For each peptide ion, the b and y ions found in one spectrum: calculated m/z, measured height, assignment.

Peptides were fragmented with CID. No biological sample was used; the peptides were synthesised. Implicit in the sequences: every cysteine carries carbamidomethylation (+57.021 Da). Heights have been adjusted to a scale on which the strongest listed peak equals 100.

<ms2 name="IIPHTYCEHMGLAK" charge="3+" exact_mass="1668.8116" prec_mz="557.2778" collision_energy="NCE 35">
<mz>166.121 218.150 227.175 231.147 324.228 328.681 331.234 363.203 388.255 393.202 443.218 461.287 473.218 562.335 576.269 605.273 641.789 656.355 670.300 673.803 722.329 725.398 726.842 762.360 778.871 785.397 885.429 945.428 1014.471 1108.491 1209.539</mz>
<y>1 1 4 1 1 1 1 1 1 1 1 1 1 1 1 3 1 1 1 2 100 1 1 1 1 1 1 1 1 1 1</y>
<label>"y3^2+" "y2" "b2" "b4^2+" "b3" "y6^2+" "y3" "b6^2+" "y4" "y7^2+" "b7^2+" "b4" "y8^2+" "b5" "b9^2+" "y10^2+" "b10^2+" "y6" "b11^2+" "y11^2+" "y12^2+" "b6" "b12^2+" "b13^2+" "y13^2+" "y7" "b7" "y8" "b8" "y9" "y10"</label>
</ms2>

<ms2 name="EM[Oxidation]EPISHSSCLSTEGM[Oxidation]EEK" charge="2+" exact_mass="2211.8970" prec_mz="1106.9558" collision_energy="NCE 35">
<mz>507.713 552.233 587.729 600.250 609.255 616.265 643.766 687.282 703.297 738.297 738.311 755.811 799.327 831.343 839.345 840.356 904.396 904.860 926.377 927.388 968.917 969.382 1039.461 1042.434 1174.450 1199.492 1286.524 1287.534 1373.556 1374.566 1475.614 1510.615 1597.647 1604.657 1661.678 1710.731 1807.784 1808.714 1937.756</mz>
<y>3 3 1 2 16 4 2 4 11 7 7 3 5 20 19 18 39 39 20 11 14 14 18 100 5 8 16 20 27 18 3 13 20 10 4 2 3 5 5</y>
<label>"b9^2+" "y4" "b10^2+" "y10^2+" "y5" "b5" "y11^2+" "y12^2+" "b6" "y6" "b13^2+" "y13^2+" "y14^2+" "b15^2+" "y7" "b7" "y16^2+" "b16^2+" "y8" "b8" "y17^2+" "b17^2+" "y9" "y18^2+" "b10" "y10" "y11" "b11" "y12" "b12" "b13" "y13" "y14" "b14" "b15" "y15" "y16" "b16" "b17"</label>
</ms2>

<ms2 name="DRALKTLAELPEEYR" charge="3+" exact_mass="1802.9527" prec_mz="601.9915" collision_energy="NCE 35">
<mz>175.119 234.116 272.135 292.679 298.637 338.182 343.172 343.203 347.164 399.745 403.706 435.264 456.257 467.225 468.227 499.785 503.746 556.327 560.288 584.352 596.267 610.812 669.375 685.399 693.320 731.401 733.896 766.920 798.483 806.404 815.428 869.520 935.447 998.563 1006.484 1111.647 1119.568 1220.616 1461.795</mz>
<y>1 1 2 1 1 18 3 3 12 4 3 2 20 6 3 9 1 36 1 18 3 1 3 2 100 1 17 1 3 18 2 2 14 3 9 4 1 1 1</y>
<label>"y1" "y3^2+" "b2" "b5^2+" "y4^2+" "y2" "b3" "b6^2+" "y5^2+" "b7^2+" "y6^2+" "b8^2+" "b4" "y3" "y7^2+" "b9^2+" "y8^2+" "b10^2+" "y9^2+" "b5" "y4" "y10^2+" "b12^2+" "b6" "y5" "y12^2+" "b13^2+" "y13^2+" "b7" "y6" "b14^2+" "b8" "y7" "b9" "y8" "b10" "y9" "y10" "y12"</label>
</ms2>

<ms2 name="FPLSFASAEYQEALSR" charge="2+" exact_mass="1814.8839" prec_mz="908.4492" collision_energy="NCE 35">
<mz>262.151 358.213 375.235 445.245 446.272 498.243 575.315 577.278 592.313 663.350 686.331 703.373 729.847 750.382 786.389 821.419 834.915 866.437 950.462 995.479 1066.516 1113.525 1153.548 1224.585 1241.584 1370.626 1371.654 1441.663 1458.686 1554.747 1571.770 1641.780</mz>
<y>5 7 10 10 21 6 19 2 10 19 5 22 1 7 4 11 20 58 10 56 53 5 100 80 6 8 39 9 34 7 10 2</y>
<label>"y2" "b3" "y3" "b4" "y4" "y8^2+" "y5" "y10^2+" "b5" "b6" "y12^2+" "y6" "y13^2+" "b7" "y14^2+" "b8" "y15^2+" "y7" "b9" "y8" "y9" "b10" "y10" "y11" "b11" "b12" "y12" "b13" "y13" "b14" "y14" "b15"</label>
</ms2>

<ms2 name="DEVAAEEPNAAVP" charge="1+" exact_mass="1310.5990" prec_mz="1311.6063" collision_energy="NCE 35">
<mz>415.182 471.256 486.219 568.309 615.262 697.352 744.305 826.394 841.357 897.431 955.400 968.468 1026.438 1067.537 1097.475 1196.543 1196.579</mz>
<y>1 1 1 2 1 1 2 1 1 1 1 1 4 2 11 100 100</y>
<label>"b4" "y5" "b5" "y6" "b6" "y7" "b7" "y8" "b8" "y9" "b9" "y10" "b10" "y11" "b11" "b12" "y12"</label>
</ms2>

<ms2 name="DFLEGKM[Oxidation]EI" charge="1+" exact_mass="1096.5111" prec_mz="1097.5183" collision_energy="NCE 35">
<mz>376.187 408.180 505.229 536.275 562.251 593.296 690.346 722.339 835.423 837.381 966.424 982.491</mz>
<y>7 7 23 10 23 43 34 29 38 57 100 95</y>
<label>"b3" "y3" "b4" "y4" "b5" "y5" "b6" "y6" "y7" "b7" "b8" "y8"</label>
</ms2>

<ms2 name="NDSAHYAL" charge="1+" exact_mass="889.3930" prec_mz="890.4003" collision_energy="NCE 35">
<mz>366.202 388.146 503.261 525.205 574.298 661.330 688.269 759.306 776.357</mz>
<y>1 1 13 27 3 14 100 87 4</y>
<label>"y3" "b4" "y4" "b5" "y5" "y6" "b6" "b7" "y7"</label>
</ms2>

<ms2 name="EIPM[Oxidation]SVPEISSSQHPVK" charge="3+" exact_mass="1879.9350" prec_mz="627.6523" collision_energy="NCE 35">
<mz>240.650 243.134 246.181 340.187 343.234 348.195 391.711 435.227 480.293 487.222 491.769 556.291 574.254 604.817 608.352 654.351 673.323 695.383 697.867 769.861 770.375 771.385 782.416 818.388 819.911 867.922 869.448 876.453 899.418 982.532 1012.502 1099.534 1208.627</mz>
<y>1 4 1 1 1 1 1 1 1 1 1 1 1 22 1 2 1 1 8 1 1 4 1 1 100 1 1 1 1 1 1 1 1</y>
<label>"y4^2+" "b2" "y2" "b3" "y3" "y6^2+" "y7^2+" "y8^2+" "y4" "b4" "y9^2+" "y10^2+" "b5" "y11^2+" "y5" "y12^2+" "b6" "y6" "y13^2+" "b14^2+" "b7" "y14^2+" "y7" "b15^2+" "y15^2+" "b16^2+" "y8" "y16^2+" "b8" "y9" "b9" "b10" "y11"</label>
</ms2>

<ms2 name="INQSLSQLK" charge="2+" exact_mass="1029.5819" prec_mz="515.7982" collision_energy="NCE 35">
<mz>147.113 228.134 238.147 260.197 338.205 356.193 388.255 402.235 443.225 459.256 475.287 556.309 588.372 643.341 675.404 771.400 803.462 884.484 917.505</mz>
<y>2 30 1 19 3 18 14 12 14 38 49 12 31 8 63 12 100 12 18</y>
<label>"y1" "b2" "y4^2+" "y2" "y6^2+" "b3" "y3" "y7^2+" "b4" "y8^2+" "y4" "b5" "y5" "b6" "y6" "b7" "y7" "b8" "y8"</label>
</ms2>

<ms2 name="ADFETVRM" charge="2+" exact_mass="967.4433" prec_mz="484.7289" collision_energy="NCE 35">
<mz>150.058 187.071 306.159 318.163 334.140 391.697 405.228 410.203 449.210 463.182 506.276 564.230 635.318 663.298 782.387 819.400 897.413</mz>
<y>11 15 40 1 16 100 32 30 4 27 86 14 44 12 43 45 2</y>
<label>"y1" "b2" "y2" "y5^2+" "b3" "y6^2+" "y3" "b7^2+" "y7^2+" "b4" "y4" "b5" "y5" "b6" "y6" "b7" "y7"</label>
</ms2>

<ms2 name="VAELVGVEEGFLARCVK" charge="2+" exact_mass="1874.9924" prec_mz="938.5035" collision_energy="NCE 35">
<mz>300.155 406.212 413.239 475.766 512.308 562.313 569.329 633.350 654.342 668.398 682.853 732.387 735.901 746.434 788.929 797.440 815.917 853.451 865.451 888.969 893.503 926.483 950.524 983.504 1079.567 1130.573 1208.609 1243.657 1307.678 1314.694 1364.699 1463.767 1470.795 1576.852 1630.826 1729.894</mz>
<y>5 5 22 1 9 12 13 21 4 10 32 23 7 21 39 7 24 23 5 9 14 6 45 3 37 10 64 16 17 4 100 22 12 3 4 8</y>
<label>"b3" "y3" "b4" "y8^2+" "b5" "y4" "b6" "y5" "y11^2+" "b7" "y12^2+" "y13^2+" "b14^2+" "y6" "y14^2+" "b8" "b15^2+" "y15^2+" "b16^2+" "y16^2+" "y7" "b9" "y8" "b10" "y9" "b11" "y10" "b12" "y11" "b13" "y12" "y13" "b14" "y14" "b15" "b16"</label>
</ms2>

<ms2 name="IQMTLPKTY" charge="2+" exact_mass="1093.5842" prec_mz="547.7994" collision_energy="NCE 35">
<mz>182.081 242.150 283.129 311.184 373.190 406.739 411.224 427.228 457.262 474.238 491.257 508.277 587.322 621.361 684.375 722.408 812.470 853.449 913.518 981.507</mz>
<y>5 48 7 1 12 1 4 1 15 8 7 71 25 14 1 34 4 100 7 2</y>
<label>"y1" "b2" "y2" "y5^2+" "b3" "b7^2+" "y3" "y7^2+" "b8^2+" "b4" "y8^2+" "y4" "b5" "y5" "b6" "y6" "b7" "y7" "b8" "y8"</label>
</ms2>